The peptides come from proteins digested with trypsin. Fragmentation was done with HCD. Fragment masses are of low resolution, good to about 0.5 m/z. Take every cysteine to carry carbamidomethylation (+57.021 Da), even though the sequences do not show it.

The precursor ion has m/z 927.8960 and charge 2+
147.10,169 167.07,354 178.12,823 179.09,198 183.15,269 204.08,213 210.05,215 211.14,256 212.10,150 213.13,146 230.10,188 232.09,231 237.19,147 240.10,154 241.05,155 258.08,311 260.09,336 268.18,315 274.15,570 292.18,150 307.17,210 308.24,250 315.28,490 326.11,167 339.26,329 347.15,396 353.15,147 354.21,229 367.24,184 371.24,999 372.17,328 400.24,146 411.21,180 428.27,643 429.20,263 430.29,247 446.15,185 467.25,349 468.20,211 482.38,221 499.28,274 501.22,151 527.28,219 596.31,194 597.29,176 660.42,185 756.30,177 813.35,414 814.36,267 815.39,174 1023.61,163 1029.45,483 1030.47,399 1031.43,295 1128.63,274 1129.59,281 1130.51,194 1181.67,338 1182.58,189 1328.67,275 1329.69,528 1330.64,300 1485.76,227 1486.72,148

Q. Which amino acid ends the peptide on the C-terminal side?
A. Residue: lysine (K).

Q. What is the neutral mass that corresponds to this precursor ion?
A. Take the m/z, subtract 1.00728, multiply what remains by 2, and you get 1853.777 Da.

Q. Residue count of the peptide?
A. Residue count: 16.

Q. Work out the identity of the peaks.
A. 147.10 [y1 +K], 307.17 [y2 +C], 467.25 [y3 +C], 756.30 [y5 +CE], 813.35 [y6 +G], 1029.45 [y8 +TD], 1328.67 [y11 +SLV], 258.08 [b2 +CP], 371.24 [b3 +L], 428.27 [b4 +G], 527.28 [b5 +V], 240.10 [b2-H2O], 353.15 [b3-H2O], 354.21 [b3-NH3], 411.21 [b4-NH3], 230.10 [a2], 400.24 [a4], 499.28 [a5], 596.31 [y4 or b6-H2O], 372.17 [b3 isotope], 814.36 [y6 isotope], 1030.47 [y8 isotope]

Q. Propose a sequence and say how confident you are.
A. CPLGVSLVTDGCECCK
Conf.: 99%

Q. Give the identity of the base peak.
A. The ion at m/z 371.24 is b3, corresponding to the first 3 residues (CPL), charge 1+.

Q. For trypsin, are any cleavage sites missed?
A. No, none.